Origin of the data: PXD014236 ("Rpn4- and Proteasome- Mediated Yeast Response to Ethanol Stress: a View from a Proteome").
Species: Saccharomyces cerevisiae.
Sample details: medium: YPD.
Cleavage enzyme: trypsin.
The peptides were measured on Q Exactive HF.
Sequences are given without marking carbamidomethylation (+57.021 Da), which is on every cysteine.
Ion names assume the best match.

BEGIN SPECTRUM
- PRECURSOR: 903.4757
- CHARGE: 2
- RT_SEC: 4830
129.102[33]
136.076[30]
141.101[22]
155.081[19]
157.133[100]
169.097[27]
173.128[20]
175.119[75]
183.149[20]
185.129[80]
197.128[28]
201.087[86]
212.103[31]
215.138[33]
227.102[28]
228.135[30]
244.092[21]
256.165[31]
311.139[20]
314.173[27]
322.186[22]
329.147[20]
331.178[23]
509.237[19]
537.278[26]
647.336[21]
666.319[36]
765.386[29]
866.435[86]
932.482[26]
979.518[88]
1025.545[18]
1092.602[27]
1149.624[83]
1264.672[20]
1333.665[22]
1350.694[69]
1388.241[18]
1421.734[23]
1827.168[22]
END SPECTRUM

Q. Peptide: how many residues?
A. Residues: 17.

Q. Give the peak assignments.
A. 175.119 y(1); 322.186 y(2); 537.278 y(4); 666.319 y(5); 765.386 y(6); 866.435 y(7); 979.518 y(8); 1092.602 y(9); 1149.624 y(10); 1350.694 y(12); 1421.734 y(13); 185.129 b(2); 256.165 b(3); 1333.665 y(12)-NH3; 157.133 a(2); 197.128 int(LT-H2O); 201.087 int(AE); 215.138 int(LT); 244.092 int(EN); 314.173 int(IAE)

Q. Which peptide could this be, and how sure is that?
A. AIAEASNGLLTVENTFR
How sure: 99%
Next best: none